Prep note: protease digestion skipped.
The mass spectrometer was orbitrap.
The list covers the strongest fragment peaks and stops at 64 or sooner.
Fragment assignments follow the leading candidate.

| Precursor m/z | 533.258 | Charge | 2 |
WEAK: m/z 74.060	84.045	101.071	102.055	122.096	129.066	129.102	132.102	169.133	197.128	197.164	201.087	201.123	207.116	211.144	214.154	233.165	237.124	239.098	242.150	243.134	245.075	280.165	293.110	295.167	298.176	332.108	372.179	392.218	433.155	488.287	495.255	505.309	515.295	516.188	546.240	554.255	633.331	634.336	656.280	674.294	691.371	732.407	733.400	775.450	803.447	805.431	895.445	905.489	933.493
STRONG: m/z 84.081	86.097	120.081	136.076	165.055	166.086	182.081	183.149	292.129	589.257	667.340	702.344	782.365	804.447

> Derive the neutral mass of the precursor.
Evaluating 2 × (m/z − 1.00728) gives 1064.501 Da.

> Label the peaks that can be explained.
y1 +Y 182.08 | y2 +L 295.17 | y3 +P 392.22 | b4 433.16 | b5 +I 546.24 | b6 +Q 674.29 | b6-H2O 656.28 | a1 74.06 | int SDE 332.11 | imm(E-H2O) 84.05 | imm(L/I) 86.10 | imm(Q) 101.07 | imm(E) 102.06 | imm(Y) 136.08

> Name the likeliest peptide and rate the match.
TSDEIQPLY
Match confidence: 0.99

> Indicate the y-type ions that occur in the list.
y1, y2 and y3.

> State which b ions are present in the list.
b4, b5 and b6.